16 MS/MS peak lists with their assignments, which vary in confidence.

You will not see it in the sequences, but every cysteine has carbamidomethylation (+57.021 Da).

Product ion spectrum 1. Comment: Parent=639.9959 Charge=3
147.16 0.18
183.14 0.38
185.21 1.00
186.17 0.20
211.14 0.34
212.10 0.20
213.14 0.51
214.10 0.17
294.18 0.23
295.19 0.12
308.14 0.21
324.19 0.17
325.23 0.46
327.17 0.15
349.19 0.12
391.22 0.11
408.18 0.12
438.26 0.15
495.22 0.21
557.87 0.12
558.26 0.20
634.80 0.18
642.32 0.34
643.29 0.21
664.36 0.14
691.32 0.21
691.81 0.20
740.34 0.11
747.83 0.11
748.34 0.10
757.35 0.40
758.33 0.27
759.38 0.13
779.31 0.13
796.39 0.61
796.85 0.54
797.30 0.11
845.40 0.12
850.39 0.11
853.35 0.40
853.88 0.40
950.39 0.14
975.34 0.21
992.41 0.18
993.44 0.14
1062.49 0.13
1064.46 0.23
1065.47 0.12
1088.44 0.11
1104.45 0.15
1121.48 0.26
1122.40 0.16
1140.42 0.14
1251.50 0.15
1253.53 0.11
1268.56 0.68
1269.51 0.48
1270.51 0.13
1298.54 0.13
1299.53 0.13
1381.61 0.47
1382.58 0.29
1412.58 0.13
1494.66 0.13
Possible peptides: none found

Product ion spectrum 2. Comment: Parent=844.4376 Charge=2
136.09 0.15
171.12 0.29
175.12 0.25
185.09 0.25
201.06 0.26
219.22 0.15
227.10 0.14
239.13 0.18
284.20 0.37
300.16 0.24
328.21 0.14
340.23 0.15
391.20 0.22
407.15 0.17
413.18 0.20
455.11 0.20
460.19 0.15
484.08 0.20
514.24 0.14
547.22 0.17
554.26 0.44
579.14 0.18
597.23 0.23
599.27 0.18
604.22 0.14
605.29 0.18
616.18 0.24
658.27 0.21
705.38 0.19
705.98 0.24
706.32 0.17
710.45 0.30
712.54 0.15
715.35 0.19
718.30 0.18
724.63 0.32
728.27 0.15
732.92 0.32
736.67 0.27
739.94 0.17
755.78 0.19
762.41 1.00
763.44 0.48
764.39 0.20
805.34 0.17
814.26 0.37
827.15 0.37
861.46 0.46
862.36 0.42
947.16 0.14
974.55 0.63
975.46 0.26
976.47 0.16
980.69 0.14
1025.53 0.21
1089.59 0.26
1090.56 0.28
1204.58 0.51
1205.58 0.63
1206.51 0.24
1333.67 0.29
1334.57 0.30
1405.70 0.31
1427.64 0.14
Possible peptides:
#1 VAIAEN[Deamidated]DLVGGTCVIR: very high, 98%
Marked peaks:
- 171.12: b2
- 175.12: y1
- 284.20: b3
- 547.22: y4
- 599.27: b6
- 705.38: y6
- 762.41: y7
- 763.44: y7 M+1
- 861.46: y8
- 974.55: y9
- 975.46: y9 M+1
- 1089.59: y10
- 1204.58: y11
- 1333.67: y12

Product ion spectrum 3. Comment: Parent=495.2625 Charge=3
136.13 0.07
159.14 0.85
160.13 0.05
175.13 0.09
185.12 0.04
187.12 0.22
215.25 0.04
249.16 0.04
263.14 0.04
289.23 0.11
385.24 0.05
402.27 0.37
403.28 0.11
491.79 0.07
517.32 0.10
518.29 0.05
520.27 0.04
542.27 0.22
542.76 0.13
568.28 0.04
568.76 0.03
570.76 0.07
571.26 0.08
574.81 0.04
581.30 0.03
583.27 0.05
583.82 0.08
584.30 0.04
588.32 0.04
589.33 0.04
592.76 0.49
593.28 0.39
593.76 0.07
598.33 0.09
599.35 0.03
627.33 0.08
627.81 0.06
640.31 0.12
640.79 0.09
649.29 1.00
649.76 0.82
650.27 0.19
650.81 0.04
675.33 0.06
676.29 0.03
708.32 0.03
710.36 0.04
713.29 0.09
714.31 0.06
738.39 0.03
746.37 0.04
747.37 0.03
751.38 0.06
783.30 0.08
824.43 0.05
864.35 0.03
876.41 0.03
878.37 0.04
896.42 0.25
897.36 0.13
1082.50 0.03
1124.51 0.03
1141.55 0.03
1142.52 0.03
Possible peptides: no reliable match

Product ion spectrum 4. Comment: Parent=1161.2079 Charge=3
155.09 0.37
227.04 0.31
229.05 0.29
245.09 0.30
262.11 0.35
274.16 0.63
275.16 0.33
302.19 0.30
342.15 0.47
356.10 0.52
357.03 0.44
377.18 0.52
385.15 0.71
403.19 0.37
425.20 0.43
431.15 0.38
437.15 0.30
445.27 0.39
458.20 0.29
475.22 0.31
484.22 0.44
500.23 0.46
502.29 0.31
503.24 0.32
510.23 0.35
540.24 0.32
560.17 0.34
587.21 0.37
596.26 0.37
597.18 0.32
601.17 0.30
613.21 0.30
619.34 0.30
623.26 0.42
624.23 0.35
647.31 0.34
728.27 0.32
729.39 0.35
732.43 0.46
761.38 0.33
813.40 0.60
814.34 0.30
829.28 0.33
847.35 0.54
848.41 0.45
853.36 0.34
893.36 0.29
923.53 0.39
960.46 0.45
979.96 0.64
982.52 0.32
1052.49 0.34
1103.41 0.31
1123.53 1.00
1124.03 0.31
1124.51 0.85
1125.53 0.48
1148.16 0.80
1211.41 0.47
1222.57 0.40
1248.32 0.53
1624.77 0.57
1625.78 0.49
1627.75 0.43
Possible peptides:
#1 FNDIN[Deamidated]GNNVMDPEEPGLPGFTVYLDLNDDKK: low, 40%
#2 FNDINGNN[Deamidated]VMDPEEPGLPGFTVYLDLNDDKK: very low, 15%
#3 FNDINGN[Deamidated]NVMDPEEPGLPGFTVYLDLNDDKK: very low, 15%
Marked peaks, assuming the first:
- 245.09: b2-NH3
- 262.11: b2
- 275.16: y2
- 377.18: b3
- 587.21: b5-H2O
- 601.17: y5-H2O
- 619.34: y5
- 732.43: y6
- 847.35: y7
- 960.46: y8
- 1123.53: y9
- 1124.03: y20++
- 1222.57: y10
- 1624.77: y14
- 1625.78: y14 M+1

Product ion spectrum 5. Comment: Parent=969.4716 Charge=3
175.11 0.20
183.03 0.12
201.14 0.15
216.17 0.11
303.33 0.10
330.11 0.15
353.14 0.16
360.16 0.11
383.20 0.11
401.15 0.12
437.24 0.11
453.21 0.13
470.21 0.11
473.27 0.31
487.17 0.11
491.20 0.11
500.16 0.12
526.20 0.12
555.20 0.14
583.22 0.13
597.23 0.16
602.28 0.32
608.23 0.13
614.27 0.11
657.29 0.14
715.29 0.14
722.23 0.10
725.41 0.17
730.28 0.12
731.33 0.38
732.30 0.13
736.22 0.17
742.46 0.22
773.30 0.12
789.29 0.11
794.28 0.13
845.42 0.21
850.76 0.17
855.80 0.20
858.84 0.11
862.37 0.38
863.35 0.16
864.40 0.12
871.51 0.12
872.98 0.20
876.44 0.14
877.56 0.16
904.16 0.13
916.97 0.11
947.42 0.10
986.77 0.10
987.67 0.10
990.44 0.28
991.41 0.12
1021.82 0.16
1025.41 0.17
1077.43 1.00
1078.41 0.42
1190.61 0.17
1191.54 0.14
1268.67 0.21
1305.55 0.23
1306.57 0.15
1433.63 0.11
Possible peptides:
#1 AVTEVNQIGLGM[Oxidation]DQQDISQMEEGLQR with an M+1 precursor: high, 85%
Marked peaks:
- 175.11: y1
- 383.20: b4-H2O
- 401.15: b4
- 473.27: y4
- 500.16: b5
- 597.23: b6-NH3
- 602.28: y5
- 614.27: b6
- 731.33: y6
- 732.30: y6 M+1
- 742.46: b7
- 858.84: b16++
- 862.37: y7
- 863.35: y7 M+1
- 990.44: y8
- 991.41: y8 M+1
- 1077.43: y9
- 1078.41: y9 M+1
- 1190.61: y10
- 1191.54: y10 M+1
- 1305.55: y11
- 1306.57: y11 M+1
- 1433.63: y12

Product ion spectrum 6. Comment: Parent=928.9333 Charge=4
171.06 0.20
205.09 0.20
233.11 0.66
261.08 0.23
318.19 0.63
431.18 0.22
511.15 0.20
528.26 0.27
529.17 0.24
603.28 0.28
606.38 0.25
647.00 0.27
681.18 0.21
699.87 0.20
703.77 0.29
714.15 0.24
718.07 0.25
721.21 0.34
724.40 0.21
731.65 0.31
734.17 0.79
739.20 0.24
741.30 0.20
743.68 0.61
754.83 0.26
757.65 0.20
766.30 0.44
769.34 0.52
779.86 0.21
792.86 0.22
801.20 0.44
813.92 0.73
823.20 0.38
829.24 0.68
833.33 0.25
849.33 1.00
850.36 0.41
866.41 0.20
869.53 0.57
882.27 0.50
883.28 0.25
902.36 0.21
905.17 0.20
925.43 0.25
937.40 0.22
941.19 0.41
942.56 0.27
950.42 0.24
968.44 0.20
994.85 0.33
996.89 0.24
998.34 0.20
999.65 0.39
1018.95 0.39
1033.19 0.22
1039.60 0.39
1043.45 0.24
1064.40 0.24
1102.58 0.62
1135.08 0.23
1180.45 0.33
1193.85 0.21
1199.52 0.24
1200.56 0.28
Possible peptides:
#1 LFGLTGTQGNHGEDVKEYYFYLDNTPSHSYMK with an M+1 precursor: high, 90%
Marked peaks:
- 233.11: a2
- 261.08: b2 or y2-NH3
- 318.19: b3
- 431.18: b4
- 511.15: y4-NH3
- 528.26: y4
- 647.00: y11++
- 849.33: y7
- 850.36: y7 M+1
- 950.42: y8
- 1064.40: y9
- 1200.56: y19++ or y31+++

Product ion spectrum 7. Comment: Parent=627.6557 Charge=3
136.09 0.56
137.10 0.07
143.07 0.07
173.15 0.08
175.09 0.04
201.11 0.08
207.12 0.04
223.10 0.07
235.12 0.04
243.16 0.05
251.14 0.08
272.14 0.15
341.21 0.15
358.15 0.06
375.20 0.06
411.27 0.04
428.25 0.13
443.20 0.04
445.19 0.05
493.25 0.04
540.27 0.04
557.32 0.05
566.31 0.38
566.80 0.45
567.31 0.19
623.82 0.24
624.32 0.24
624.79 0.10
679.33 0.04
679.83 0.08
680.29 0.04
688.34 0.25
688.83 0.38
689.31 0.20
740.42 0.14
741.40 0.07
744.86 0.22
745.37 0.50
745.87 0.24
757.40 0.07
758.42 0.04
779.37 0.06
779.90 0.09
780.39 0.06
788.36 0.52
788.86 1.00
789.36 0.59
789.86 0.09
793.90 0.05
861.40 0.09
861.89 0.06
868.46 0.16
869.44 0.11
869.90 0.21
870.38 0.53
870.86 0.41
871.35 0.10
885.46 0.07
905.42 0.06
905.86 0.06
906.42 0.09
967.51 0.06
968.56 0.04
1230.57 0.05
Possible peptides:
#1 AAYSLEDFVQSLERPR: very high, 99%
Marked peaks:
- 136.09: Y immonium
- 143.07: b2
- 175.09: y1
- 272.14: y2
- 375.20: b4-H2O
- 411.27: y3-NH3
- 428.25: y3
- 540.27: y4-NH3
- 557.32: y4
- 566.80: y9++
- 624.32: y10++
- 679.33: y11-H2O++
- 688.83: y11++
- 740.42: y6-NH3
- 741.40: y6-NH3 M+1
- 745.37: y12++
- 757.40: y6
- 758.42: y6 M+1
- 779.37: y13-H2O++
- 788.86: y13++
- 861.40: y14-NH3++ or y14-H2O++
- 868.46: y7-NH3
- 869.44: y7-NH3 M+1
- 870.38: y14++
- 885.46: y7
- 905.42: y15++
- 967.51: y8-NH3
- 968.56: y8-NH3 M+1

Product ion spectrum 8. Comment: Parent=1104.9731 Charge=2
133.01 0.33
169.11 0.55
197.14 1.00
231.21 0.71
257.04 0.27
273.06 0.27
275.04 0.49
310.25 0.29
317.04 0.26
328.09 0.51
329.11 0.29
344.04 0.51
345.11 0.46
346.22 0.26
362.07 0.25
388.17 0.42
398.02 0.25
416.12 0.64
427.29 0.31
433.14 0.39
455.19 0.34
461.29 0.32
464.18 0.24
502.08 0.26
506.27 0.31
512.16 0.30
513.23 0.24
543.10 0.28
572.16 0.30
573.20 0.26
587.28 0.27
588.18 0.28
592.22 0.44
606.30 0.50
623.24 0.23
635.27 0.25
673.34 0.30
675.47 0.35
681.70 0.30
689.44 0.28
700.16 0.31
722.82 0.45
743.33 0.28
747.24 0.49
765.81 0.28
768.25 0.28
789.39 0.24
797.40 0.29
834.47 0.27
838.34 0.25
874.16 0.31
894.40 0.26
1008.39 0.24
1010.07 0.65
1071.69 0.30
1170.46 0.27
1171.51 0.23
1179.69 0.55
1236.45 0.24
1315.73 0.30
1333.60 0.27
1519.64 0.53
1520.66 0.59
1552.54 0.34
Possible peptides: unassigned

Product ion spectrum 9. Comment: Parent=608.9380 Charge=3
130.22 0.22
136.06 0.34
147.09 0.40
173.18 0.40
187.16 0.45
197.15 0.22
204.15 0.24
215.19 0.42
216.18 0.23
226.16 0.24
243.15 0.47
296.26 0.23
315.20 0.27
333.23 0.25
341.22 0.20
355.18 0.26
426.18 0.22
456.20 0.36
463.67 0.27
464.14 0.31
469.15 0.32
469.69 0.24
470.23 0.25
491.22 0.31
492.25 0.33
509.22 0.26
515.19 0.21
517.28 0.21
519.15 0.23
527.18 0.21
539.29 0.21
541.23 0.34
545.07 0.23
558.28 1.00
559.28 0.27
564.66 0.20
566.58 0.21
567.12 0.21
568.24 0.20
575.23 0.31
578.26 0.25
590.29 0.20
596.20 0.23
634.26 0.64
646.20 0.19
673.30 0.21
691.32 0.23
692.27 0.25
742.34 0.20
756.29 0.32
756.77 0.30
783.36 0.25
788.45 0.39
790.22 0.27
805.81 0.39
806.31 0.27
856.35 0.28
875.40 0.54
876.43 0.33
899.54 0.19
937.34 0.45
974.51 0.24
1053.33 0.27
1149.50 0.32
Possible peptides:
#1 LTVGYAAPDPEDPQEGK, carrying a calcium ion in place of two protons (+37.947 Da) at an undetermined site: high, 90%
Marked peaks:
- 136.06: Y immonium
- 147.09: y1
- 187.16: a2
- 197.15: b2-H2O
- 204.15: y2
- 215.19: b2
- 296.26: b3-H2O
- 315.20: y3-H2O
- 333.23: y3
- 464.14: b9++
- 527.18: y9++
- 558.28: y5
- 559.28: y5 M+1
- 575.23: y10++
- 634.26: b12++
- 646.20: y12++
- 673.30: y6
- 756.29: y14++
- 805.81: y15++
- 856.35: y16++
- 899.54: y8
- 1149.50: y10

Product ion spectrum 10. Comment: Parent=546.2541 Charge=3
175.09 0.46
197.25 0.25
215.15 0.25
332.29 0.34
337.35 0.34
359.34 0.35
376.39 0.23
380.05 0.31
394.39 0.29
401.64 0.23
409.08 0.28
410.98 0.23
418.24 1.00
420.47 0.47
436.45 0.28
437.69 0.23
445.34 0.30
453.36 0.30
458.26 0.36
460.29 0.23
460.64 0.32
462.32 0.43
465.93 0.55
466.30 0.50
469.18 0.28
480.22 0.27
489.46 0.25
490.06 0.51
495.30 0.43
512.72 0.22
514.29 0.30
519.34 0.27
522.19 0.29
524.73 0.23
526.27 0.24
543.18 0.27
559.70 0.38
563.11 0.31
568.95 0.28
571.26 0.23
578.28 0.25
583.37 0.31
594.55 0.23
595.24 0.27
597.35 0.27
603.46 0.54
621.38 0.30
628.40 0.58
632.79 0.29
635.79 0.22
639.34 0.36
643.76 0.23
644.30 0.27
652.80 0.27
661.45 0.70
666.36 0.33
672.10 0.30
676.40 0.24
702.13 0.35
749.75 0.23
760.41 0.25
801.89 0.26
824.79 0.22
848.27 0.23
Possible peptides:
#1 GEKN[Deamidated]TADEVAVEAM[Oxidation]R: moderate, 70%
Marked peaks:
- 175.09: y1
- 197.25: y3++
- 359.34: b7++
- 460.64: y8++
- 522.19: y4
- 621.38: y5

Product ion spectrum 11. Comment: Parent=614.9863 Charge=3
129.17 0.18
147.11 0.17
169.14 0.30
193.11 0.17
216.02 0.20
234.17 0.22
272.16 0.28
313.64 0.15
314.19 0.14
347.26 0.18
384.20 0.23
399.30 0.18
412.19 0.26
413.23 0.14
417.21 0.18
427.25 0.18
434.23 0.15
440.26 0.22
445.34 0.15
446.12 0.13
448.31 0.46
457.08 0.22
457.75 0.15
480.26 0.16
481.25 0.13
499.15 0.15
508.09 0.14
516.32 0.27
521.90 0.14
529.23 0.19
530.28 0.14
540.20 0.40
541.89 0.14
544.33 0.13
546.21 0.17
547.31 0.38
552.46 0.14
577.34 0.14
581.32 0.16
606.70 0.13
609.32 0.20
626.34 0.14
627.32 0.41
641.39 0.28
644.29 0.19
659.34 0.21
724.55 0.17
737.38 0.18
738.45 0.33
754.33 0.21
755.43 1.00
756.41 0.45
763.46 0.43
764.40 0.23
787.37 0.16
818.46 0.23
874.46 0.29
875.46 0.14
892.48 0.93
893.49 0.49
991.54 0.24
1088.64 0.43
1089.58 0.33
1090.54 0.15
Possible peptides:
#1 KSPAN[Deamidated]QQPVETDVTLSK: moderate, 80%
#2 KSPANQ[Deamidated]QPVETDVTLSK: very low, 10%
Marked peaks, assuming the first:
- 147.11: y1
- 234.17: y2
- 314.19: b6++
- 347.26: y3
- 384.20: b4
- 448.31: y4
- 547.31: y5
- 627.32: b6
- 737.38: b7-H2O
- 755.43: b7
- 756.41: b7 M+1
- 763.46: y7
- 764.40: y7 M+1
- 892.48: y8
- 893.49: y8 M+1
- 991.54: y9
- 1088.64: y10
- 1089.58: y10 M+1

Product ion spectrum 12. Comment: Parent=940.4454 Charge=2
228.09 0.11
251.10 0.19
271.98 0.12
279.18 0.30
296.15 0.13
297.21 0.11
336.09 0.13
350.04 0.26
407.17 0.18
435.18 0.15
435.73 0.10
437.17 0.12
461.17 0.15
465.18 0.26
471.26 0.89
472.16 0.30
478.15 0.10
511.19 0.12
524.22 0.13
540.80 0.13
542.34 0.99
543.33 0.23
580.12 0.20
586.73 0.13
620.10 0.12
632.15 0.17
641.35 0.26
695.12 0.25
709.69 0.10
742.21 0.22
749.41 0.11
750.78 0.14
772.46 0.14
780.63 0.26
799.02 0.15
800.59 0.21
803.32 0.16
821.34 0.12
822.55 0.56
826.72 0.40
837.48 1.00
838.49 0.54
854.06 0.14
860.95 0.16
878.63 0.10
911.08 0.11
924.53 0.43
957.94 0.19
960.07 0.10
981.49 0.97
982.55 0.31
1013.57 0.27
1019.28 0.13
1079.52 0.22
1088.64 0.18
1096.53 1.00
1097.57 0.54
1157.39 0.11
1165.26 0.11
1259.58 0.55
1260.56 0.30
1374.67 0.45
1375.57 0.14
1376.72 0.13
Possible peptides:
#1 GVDYADYN[Deamidated]GSPVVAPAAGR: high, 95%
Marked peaks:
- 271.98: b3
- 407.17: a4
- 435.18: b4
- 471.26: y5
- 472.16: y5 M+1
- 478.15: a5
- 524.22: y6-H2O
- 542.34: y6
- 543.33: y6 M+1
- 641.35: y7
- 837.48: y9
- 838.49: y9 M+1
- 924.53: y10
- 981.49: y11
- 982.55: y11 M+1
- 1079.52: y12-NH3
- 1096.53: y12
- 1097.57: y12 M+1
- 1259.58: y13
- 1260.56: y13 M+1
- 1374.67: y14
- 1375.57: y14 M+1

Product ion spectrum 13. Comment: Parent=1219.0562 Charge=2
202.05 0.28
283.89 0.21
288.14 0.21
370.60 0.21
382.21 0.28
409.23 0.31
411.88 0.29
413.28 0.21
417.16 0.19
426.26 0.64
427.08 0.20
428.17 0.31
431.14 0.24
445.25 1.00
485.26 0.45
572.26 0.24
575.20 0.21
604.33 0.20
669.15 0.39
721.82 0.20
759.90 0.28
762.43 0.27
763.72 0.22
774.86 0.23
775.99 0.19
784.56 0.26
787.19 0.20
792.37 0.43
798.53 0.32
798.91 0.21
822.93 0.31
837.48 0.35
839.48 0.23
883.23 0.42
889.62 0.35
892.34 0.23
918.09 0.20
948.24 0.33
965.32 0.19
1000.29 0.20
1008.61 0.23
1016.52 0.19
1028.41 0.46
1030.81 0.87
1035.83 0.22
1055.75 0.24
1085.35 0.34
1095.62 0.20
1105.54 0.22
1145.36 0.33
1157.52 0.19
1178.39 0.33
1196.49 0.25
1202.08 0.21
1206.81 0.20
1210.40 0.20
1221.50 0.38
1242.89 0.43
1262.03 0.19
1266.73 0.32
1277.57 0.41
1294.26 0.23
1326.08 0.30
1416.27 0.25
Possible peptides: unassigned

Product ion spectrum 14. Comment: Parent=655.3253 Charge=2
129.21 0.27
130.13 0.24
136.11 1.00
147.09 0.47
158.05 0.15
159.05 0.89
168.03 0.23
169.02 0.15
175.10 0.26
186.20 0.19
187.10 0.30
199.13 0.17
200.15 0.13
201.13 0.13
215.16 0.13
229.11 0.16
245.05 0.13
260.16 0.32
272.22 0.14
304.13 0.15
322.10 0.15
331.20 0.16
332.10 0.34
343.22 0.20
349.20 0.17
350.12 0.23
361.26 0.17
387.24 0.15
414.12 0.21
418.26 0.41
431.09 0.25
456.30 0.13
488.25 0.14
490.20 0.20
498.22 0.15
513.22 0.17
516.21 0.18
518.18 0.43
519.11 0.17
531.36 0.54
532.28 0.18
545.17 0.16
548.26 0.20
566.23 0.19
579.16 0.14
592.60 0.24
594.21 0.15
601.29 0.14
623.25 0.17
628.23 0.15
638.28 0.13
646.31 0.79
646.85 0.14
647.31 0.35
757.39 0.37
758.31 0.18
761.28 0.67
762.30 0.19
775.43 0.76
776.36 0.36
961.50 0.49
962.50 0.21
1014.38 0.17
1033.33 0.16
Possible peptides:
#1 QGYWEDIGTIK: very high, 99%
Marked peaks:
- 136.11: Y immonium
- 147.09: y1
- 158.05: a2
- 159.05: W immonium
- 168.03: b2-H2O
- 186.20: b2
- 260.16: y2
- 331.20: b3-H2O
- 332.10: b3-NH3
- 343.22: y3-H2O
- 349.20: b3
- 361.26: y3
- 418.26: y4
- 518.18: b4-NH3
- 519.11: b4-NH3 M+1
- 531.36: y5
- 532.28: y5 M+1
- 761.28: b6-H2O
- 775.43: y7
- 776.36: y7 M+1
- 961.50: y8
- 962.50: y8 M+1
- 1033.33: b9-NH3

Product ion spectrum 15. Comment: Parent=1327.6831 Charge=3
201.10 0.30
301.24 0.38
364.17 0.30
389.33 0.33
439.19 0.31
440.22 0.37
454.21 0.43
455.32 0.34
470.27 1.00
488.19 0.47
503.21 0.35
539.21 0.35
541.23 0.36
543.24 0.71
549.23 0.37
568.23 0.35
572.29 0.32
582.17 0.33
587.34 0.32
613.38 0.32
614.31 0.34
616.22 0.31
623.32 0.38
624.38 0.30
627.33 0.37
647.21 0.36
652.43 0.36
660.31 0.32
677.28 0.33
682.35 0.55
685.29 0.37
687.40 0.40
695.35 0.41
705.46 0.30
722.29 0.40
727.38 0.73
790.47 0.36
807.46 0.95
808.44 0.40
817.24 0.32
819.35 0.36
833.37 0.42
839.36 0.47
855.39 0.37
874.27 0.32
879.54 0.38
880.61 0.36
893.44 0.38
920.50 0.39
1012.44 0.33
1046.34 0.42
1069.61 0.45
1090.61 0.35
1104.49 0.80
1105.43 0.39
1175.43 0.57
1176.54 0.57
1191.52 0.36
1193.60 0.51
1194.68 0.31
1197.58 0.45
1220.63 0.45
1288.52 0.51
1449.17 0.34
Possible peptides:
#1 IDVQEAAAGSIVAVAGFSDANIGETITCPN[Deamidated]EPQALPLIK: very low, 30%
#2 IDVQEAAAGSIVAVAGFSDANIGETITCPNEPQALPLIK with an M+1 precursor: very low, 15%
Marked peaks, assuming the first:
- 201.10: a2
- 470.27: y4
- 727.38: b7
- 855.39: b9
- 879.54: y8
- 1090.61: y20++
- 1191.52: y22++
- 1220.63: y11

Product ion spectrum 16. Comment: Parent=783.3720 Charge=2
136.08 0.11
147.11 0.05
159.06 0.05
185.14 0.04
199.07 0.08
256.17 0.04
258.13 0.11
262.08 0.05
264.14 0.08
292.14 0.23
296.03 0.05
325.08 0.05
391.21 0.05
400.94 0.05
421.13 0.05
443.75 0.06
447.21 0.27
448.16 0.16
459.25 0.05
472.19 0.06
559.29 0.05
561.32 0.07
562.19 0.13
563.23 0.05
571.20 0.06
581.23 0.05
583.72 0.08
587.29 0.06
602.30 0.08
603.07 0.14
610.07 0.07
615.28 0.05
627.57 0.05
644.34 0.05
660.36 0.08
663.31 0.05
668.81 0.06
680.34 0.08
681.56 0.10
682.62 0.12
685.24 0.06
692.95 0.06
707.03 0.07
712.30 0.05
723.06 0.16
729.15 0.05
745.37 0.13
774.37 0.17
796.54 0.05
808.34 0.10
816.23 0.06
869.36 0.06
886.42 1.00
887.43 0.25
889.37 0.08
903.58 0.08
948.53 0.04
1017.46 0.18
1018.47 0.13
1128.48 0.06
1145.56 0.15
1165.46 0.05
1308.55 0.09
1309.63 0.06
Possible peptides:
#1 TGVYQMPNLDTGNR: very high, 99%
Marked peaks:
- 136.08: Y immonium
- 159.06: b2
- 258.13: b3
- 421.13: b4
- 443.75: y8++
- 447.21: y4
- 562.19: y5
- 563.23: y5 M+1
- 663.31: b6-NH3
- 680.34: b6
- 774.37: precursor-H2O++
- 869.36: y8-NH3
- 886.42: y8
- 887.43: y8 M+1
- 1017.46: y9
- 1018.47: y9 M+1
- 1128.48: y10-NH3
- 1145.56: y10
- 1308.55: y11
- 1309.63: y11 M+1

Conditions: The sample comes from Trichodesmium erythraeum IMS101. The sample: strain: IMS101. The digestion used trypsin. Instrument | Orbitrap Fusion. Fragment tolerance: 0.5 m/z.